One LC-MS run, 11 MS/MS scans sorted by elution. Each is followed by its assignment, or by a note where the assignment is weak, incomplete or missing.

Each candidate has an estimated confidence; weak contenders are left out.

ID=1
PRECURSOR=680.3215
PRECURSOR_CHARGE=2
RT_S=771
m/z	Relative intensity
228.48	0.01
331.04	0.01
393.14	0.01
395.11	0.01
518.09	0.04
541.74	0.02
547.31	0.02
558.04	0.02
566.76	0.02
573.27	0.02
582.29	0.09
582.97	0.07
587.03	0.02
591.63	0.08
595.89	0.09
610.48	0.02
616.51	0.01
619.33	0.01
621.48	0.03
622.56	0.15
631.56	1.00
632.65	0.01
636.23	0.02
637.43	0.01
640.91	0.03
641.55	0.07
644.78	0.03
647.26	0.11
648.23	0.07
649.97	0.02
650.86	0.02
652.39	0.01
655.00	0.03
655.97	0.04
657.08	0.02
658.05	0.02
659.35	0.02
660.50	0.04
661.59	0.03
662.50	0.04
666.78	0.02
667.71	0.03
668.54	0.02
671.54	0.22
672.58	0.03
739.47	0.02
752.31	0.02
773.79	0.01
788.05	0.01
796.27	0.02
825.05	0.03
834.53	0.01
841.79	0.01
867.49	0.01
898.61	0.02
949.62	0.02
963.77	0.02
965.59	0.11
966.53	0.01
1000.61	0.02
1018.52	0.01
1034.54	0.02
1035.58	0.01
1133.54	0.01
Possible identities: {"VKS[Phospho]PETVKS[Phospho]PK": "95%"}
Monoisotopic mass: 1358.6248 Da; Precursor mass error: +2.7 ppm; Bond coverage: 4 of 10; Species: Mus musculus
Interpreted peaks: 566.76 y9²⁺ | 582.29 y10-H3PO4²⁺ | 631.56 p-H3PO4²⁺ | 641.55 y6-H3PO4 | 671.54 p-H2O²⁺ | 739.47 y6 | 867.49 y8-H3PO4 | 949.62 b8 | 965.59 y8 | 966.53 y8 isotope | 1018.52 b9-H3PO4 | 1034.54 y9-H3PO4 | 1035.58 y9-H3PO4 isotope

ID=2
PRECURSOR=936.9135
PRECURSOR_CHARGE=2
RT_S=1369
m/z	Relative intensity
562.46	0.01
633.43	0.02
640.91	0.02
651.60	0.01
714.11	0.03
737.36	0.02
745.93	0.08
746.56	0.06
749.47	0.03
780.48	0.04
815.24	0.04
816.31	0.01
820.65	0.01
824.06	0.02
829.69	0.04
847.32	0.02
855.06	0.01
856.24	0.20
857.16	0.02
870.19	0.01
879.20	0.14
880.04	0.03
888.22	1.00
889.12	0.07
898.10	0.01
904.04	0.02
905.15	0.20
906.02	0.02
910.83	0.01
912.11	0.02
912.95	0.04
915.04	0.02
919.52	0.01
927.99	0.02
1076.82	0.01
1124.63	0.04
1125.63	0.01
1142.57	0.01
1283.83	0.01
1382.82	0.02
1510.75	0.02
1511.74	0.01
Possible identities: {"SQS[Phospho]PLRGGM[Oxidation]TEAAQTDK": "98%"}
Monoisotopic mass: 1871.8085 Da; Precursor mass error: +2.1 ppm; Bond coverage: 3 of 16; Species: Mus musculus
Interpreted peaks: 651.60 b6-H3PO4 | 745.93 y14²⁺ | 749.47 b6 | 780.48 y15-H3PO4²⁺ | 815.24 b16-H3PO4²⁺ | 829.69 y15²⁺ | 888.22 p-H3PO4²⁺ | 927.99 p-H2O²⁺ | 1124.63 y11 | 1125.63 y11 isotope | 1142.57 b11-H3PO4

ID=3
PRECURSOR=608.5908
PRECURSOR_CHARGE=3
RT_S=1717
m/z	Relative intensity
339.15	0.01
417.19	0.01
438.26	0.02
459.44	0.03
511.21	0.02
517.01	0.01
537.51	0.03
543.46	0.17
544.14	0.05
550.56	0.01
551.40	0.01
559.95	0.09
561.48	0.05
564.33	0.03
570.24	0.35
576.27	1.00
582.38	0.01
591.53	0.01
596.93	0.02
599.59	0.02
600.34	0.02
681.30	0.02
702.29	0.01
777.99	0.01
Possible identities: {"RLS[Phospho]STS[Phospho]DIEEKENR": "45%", "RLSS[Phospho]TS[Phospho]DIEEKENR": "15%", "RLS[Phospho]S[Phospho]TSDIEEKENR": "10%", "RLSST[Phospho]S[Phospho]DIEEKENR": "5%"}
Positional isomers that this scan does not fully resolve.
Species: Mus musculus
Interpreted peaks (first sequence): 459.44 y7²⁺ | 576.27 p-H3PO4³⁺

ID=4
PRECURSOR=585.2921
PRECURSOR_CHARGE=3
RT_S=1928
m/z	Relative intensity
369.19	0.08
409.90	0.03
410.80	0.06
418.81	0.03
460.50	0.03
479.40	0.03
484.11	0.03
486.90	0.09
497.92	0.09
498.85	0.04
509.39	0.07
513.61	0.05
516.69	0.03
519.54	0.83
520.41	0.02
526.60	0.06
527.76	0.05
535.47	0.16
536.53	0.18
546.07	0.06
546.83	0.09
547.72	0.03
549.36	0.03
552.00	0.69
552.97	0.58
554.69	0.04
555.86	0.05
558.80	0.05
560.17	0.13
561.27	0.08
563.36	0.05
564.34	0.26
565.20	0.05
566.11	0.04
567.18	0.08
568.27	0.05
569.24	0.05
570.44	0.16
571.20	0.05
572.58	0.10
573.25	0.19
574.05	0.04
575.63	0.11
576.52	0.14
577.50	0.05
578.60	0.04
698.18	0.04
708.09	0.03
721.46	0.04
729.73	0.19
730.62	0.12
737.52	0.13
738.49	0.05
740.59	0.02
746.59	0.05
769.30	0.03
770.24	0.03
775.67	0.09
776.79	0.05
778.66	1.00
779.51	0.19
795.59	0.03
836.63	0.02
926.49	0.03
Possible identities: {"TPPPM[Oxidation]APKT[Phospho]PPPTTPK": "85%"}
Monoisotopic mass: 1752.8522 Da; Precursor mass error: +1.3 ppm; Bond coverage: 3 of 15; Species: Mus musculus
Interpreted peaks: 519.54 y14³⁺ | 572.58 y10²⁺ | 729.73 y13²⁺ or y14-H3PO4²⁺ | 737.52 y7 | 738.49 y7 isotope | 778.66 y14²⁺

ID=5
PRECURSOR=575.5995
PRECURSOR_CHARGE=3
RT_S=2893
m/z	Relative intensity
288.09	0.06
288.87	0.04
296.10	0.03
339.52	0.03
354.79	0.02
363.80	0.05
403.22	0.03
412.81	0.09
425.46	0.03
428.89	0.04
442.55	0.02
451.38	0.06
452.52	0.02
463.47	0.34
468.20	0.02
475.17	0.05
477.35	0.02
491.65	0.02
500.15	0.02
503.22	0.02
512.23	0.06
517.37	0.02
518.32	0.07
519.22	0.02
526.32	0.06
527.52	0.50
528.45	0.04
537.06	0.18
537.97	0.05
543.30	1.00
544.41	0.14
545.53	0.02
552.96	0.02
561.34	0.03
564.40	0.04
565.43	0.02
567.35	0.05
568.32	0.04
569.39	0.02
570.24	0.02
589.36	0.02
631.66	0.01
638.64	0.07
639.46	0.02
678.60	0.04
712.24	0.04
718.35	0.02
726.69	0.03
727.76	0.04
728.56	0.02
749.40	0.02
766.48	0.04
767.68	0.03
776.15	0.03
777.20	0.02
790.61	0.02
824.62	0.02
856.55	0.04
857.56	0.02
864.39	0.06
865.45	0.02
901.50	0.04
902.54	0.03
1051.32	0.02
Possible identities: {"[Acetyl]-MEFGKHEPGS[Phospho]SLKR": "75%", "[Acetyl]-MEFGKHEPGSS[Phospho]LKR": "25%"}
Positional isomers that this scan does not fully resolve.
Interpreted peaks (first sequence): 363.80 y7-H3PO4²⁺ | 412.81 y7²⁺ | 451.38 b7²⁺ | 477.35 y8²⁺ | 537.06 y9-H2O²⁺ | 543.30 p-H3PO4³⁺ | 589.36 y11-H3PO4²⁺ | 901.50 b7

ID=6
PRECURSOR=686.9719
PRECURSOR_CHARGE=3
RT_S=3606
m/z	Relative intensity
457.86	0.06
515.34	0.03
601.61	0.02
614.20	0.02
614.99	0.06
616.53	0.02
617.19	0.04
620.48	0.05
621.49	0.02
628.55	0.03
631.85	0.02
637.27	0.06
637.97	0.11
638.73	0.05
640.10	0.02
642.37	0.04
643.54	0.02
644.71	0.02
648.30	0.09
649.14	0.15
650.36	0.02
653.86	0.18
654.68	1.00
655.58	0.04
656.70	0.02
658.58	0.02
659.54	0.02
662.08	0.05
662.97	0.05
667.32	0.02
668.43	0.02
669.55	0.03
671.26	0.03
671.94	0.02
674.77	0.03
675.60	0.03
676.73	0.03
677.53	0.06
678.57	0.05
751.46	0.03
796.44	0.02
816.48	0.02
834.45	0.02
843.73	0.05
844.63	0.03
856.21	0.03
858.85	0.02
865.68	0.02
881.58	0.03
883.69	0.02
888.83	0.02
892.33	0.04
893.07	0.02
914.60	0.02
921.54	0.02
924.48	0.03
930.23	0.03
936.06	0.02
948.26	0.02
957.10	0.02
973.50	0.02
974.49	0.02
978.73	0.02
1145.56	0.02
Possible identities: {"LSEYKS[Phospho]ELDYMSKEEK": "90%", "LS[Phospho]EYKSELDYMSKEEK": "5%"}
Positional isomers that this scan does not fully resolve.
Monoisotopic mass: 2057.8905 Da; Precursor mass error: +1.7 ppm; Bond coverage: 2 of 15; Species: Mus musculus
Interpreted peaks (first sequence): 654.68 p-H3PO4³⁺ | 751.46 y6 | 816.48 y13-H3PO4²⁺ | 892.33 b14²⁺ | 924.48 y15-H3PO4²⁺

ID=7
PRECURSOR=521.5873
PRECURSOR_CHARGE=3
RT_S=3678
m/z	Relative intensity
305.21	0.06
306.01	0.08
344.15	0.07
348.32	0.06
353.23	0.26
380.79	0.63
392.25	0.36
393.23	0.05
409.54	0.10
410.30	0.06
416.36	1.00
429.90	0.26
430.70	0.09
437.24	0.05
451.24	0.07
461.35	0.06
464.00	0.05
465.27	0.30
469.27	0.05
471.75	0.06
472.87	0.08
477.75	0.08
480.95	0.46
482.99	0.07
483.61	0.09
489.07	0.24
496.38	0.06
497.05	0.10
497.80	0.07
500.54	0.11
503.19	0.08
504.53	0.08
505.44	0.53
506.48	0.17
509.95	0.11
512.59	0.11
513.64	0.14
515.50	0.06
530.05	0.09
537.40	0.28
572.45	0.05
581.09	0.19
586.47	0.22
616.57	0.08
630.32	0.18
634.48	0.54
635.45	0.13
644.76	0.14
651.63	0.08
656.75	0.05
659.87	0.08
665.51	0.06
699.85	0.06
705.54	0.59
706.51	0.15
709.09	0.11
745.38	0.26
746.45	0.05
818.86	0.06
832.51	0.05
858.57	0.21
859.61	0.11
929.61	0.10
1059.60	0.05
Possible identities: {"KTGS[Phospho]YGALAEISASK": "75%", "KT[Phospho]GSYGALAEISASK": "25%"}
Positional isomers that this scan does not fully resolve.
Species: Mus musculus
Interpreted peaks (first sequence): 305.21 y3 | 353.23 y7²⁺ | 380.79 b8-H3PO4²⁺ | 392.25 y4 | 393.23 y4 isotope | 416.36 b9-H3PO4²⁺ | 429.90 b8²⁺ | 437.24 b4-NH3 | 480.95 b10-H3PO4²⁺ | 489.07 p-H3PO4³⁺ | 505.44 y5 | 506.48 y5 isotope | 530.05 b10²⁺ | 537.40 b11-H3PO4²⁺ | 581.09 b12-H3PO4²⁺ | 586.47 b11²⁺ | 616.57 b13-H3PO4²⁺ | 634.48 y6 | 635.45 y6 isotope | 659.87 b14-H3PO4²⁺ | 665.51 b13²⁺ | 705.54 y7 | 706.51 y7 isotope | 709.09 b14²⁺ or y14-H2O²⁺ | 745.38 b7 | 746.45 b7 isotope | 858.57 b8 | 859.61 b8 isotope | 929.61 b9 or y10-NH3

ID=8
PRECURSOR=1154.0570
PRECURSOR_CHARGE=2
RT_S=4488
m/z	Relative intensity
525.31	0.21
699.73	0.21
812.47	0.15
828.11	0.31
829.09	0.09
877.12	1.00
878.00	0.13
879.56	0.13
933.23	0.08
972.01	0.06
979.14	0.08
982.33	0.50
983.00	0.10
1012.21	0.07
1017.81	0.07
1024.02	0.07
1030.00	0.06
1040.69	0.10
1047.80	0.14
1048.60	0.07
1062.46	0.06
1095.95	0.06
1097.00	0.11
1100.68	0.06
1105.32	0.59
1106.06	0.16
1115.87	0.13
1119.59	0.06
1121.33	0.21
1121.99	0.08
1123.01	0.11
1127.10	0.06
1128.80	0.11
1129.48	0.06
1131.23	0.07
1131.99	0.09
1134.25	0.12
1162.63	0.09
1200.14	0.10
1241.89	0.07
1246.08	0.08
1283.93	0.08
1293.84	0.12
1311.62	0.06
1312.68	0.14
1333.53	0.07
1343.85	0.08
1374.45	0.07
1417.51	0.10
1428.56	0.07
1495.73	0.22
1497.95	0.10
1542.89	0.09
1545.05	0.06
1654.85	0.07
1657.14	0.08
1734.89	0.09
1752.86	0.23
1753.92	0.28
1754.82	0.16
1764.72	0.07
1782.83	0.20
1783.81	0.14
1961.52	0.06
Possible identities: {"VSSAPIPC[Carbamidomethyl]PSPS[Phospho]PAPSAVPSPPK": "75%", "VSSAPIPC[Carbamidomethyl]PS[Phospho]PSPAPSAVPSPPK": "20%"}
Positional isomers that this scan does not fully resolve.
Species: Mus musculus
Interpreted peaks (first sequence): 525.31 y5 | 699.73 y15-H3PO4²⁺ or y14²⁺ | 812.47 b8 | 828.11 y17-H3PO4²⁺ | 877.12 y17²⁺ | 879.56 y9 | 933.23 y19-H3PO4²⁺ | 982.33 y19²⁺ | 1012.21 y21-H3PO4²⁺ | 1017.81 y20²⁺ | 1047.80 y11 | 1105.32 p-H3PO4²⁺ | 1162.63 b12-H3PO4 | 1311.62 y13 | 1428.56 b14 | 1495.73 y15 | 1654.85 y17-H3PO4 | 1734.89 y17-H2O | 1752.86 y17 | 1753.92 y17 isotope | 1764.72 b18-H2O | 1782.83 b18 | 1783.81 b18 isotope

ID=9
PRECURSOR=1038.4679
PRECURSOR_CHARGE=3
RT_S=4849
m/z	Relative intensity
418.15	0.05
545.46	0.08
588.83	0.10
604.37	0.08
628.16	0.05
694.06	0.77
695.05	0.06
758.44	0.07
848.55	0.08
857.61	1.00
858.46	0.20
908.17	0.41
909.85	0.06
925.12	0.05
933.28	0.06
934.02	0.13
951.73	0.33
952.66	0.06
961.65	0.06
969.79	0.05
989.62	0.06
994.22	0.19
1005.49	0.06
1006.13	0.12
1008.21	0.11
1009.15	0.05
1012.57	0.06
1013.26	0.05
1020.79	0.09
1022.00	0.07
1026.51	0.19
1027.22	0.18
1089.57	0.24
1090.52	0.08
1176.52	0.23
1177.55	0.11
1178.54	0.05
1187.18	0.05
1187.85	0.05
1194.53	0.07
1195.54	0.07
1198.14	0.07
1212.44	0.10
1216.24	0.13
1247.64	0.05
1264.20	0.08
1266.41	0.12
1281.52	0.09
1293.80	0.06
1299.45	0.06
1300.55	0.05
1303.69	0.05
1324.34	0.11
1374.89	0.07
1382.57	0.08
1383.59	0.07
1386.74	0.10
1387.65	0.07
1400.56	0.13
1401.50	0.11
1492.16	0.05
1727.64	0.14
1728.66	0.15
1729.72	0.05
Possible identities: {"SNS[Phospho]VDTGPSSSLSTPTEPLSPTSSLGEERN": "45%", "SNSVDT[Phospho]GPSSSLSTPTEPLSPTSSLGEERN": "15%", "S[Phospho]NSVDTGPSSSLSTPTEPLSPTSSLGEERN": "15%", "SNSVDTGPS[Phospho]SSLSTPTEPLSPTSSLGEERN": "10%"}
Positional isomers that this scan does not fully resolve.
Species: Mus musculus
Interpreted peaks (first sequence): 418.15 y3 | 545.46 y10²⁺ | 588.83 y11²⁺ | 604.37 y5 | 694.06 y13²⁺ | 758.44 y14²⁺ | 848.55 y16-H2O²⁺ | 857.61 y16²⁺ | 908.17 y17²⁺ | 951.73 y18²⁺ | 1006.13 p-H3PO4³⁺ | 1008.21 y19²⁺ | 1012.57 b21-H3PO4²⁺ | 1089.57 y10 | 1090.52 y10 isotope | 1176.52 y11 | 1177.55 y11 isotope | 1187.18 y23²⁺ | 1194.53 b12-H2O | 1212.44 b12 | 1266.41 y25²⁺ | 1281.52 b13-H2O | 1299.45 b13 | 1300.55 b13 isotope | 1382.57 b14-H2O | 1386.74 y13 | 1387.65 y13 isotope | 1400.56 b14 | 1401.50 b14 isotope | 1727.64 b17 | 1728.66 b17 isotope

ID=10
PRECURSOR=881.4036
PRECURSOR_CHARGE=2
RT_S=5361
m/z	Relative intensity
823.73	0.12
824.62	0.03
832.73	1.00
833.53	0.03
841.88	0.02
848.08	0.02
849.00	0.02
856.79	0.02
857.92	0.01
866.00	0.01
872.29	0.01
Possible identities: unidentified

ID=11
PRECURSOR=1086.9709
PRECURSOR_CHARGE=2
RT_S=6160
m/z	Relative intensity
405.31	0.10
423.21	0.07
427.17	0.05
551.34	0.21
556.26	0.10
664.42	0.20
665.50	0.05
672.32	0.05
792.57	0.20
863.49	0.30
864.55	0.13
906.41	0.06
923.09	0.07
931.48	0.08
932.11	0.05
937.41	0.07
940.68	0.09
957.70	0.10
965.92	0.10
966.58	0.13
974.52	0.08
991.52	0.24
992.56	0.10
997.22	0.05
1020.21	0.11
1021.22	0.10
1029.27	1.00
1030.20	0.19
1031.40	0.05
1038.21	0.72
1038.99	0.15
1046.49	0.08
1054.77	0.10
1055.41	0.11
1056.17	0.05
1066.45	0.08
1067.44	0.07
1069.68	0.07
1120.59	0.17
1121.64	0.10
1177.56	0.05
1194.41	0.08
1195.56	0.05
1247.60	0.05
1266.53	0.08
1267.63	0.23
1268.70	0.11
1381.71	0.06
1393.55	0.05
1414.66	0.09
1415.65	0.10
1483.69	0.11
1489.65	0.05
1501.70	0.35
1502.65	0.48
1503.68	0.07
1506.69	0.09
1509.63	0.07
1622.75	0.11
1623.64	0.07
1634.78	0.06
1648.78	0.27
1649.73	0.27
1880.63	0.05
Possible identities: {"GSS[Phospho]NVFSM[Oxidation]FEQAQIQEFK": "90%", "GS[Phospho]SNVFSM[Oxidation]FEQAQIQEFK": "5%"}
Positional isomers that this scan does not fully resolve.
Monoisotopic mass: 2171.9235 Da; Precursor mass error: +1.7 ppm; Bond coverage: 12 of 17; Species: Mus musculus
Interpreted peaks (first sequence): 405.31 y3-H2O | 423.21 y3 | 427.17 b5-H3PO4 | 551.34 y4 | 664.42 y5 | 665.50 y5 isotope | 672.32 b6 | 792.57 y6 | 863.49 y7 | 864.55 y7 isotope | 906.41 b8 | 931.48 y15²⁺ | 965.92 y16-H3PO4²⁺ | 974.52 y8-NH3 | 991.52 y8 | 992.56 y8 isotope | 1038.21 p-H3PO4²⁺ | 1120.59 y9 | 1121.64 y9 isotope | 1267.63 y10 | 1268.70 y10 isotope | 1381.71 b12 | 1414.66 y11 | 1483.69 y12-H2O | 1501.70 y12 | 1509.63 b13 | 1622.75 b14 | 1623.64 b14 isotope | 1648.78 y13 | 1649.73 y13 isotope

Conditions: The sample was sourced from Mus musculus. Experimental condition: material: heart; extract: phosphopeptide enrichment (Fe-IMAC); method: LTQ Orbitrap Velos, CID ion trap MS/MS. The proteins underwent trypsin digestion. How were the ions fragmented? By CID. The fragment scans are low resolution (about ±0.5 m/z).